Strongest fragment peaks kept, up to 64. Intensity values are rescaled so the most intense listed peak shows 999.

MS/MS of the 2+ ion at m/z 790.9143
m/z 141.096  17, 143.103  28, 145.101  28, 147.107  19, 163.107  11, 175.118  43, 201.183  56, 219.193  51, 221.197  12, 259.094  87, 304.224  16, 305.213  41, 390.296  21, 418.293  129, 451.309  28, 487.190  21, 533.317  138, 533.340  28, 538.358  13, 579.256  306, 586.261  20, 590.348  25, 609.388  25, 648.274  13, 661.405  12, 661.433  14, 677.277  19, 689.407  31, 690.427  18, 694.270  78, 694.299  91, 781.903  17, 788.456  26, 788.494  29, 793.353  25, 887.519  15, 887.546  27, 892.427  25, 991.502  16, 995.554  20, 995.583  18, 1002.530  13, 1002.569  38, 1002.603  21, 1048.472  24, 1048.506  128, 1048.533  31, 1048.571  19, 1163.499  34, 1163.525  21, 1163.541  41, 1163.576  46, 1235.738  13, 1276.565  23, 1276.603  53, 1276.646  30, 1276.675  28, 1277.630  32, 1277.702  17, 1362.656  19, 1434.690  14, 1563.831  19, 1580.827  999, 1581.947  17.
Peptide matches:
1. (+304.21)-IDGVVVN(+0.98)GSMER (99%)
Modified residues: an iTRAQ 8-plex tag on the N-terminus and deamidation on N7 | Elemental formula: C59[13C]7H113N18[15N]O23S | Monoisotopic mass: 1579.8183 Da | Precursor mass error: -2.7 ppm | From protein: Aminotransferase class V domain-containing protein (Ahy_B05g079754, A0A444ZAT5) | Residues: 223-234 | Organism: Arachis hypogaea | Residues whose order the peaks leave open: G8-E11
Assignments: 175.118 is y1, 305.213 is tag ion, 390.296 is a1, 418.293 is b1, 533.317 is b2, 579.256 is y5, 590.348 is b3, 689.407 is b4, 694.270 is y6, 781.903 is p-H2O²⁺, 788.494 is b5, 793.353 is y7, 887.546 is b6, 892.427 is y8, 991.502 is y9, 1002.569 is b7, 1048.506 is y10, 1163.541 is y11, 1580.827 is p

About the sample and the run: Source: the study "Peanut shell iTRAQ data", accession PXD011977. Sampled organism(s): Arachis hypogaea. Experimental condition: run type: fraction series; material: shell; extract: high-pH reversed-phase peptide fraction; itraq channels: mixed treatment conditions. Enzyme used for proteolysis: trypsin. Analysis was carried out on TripleTOF 5600.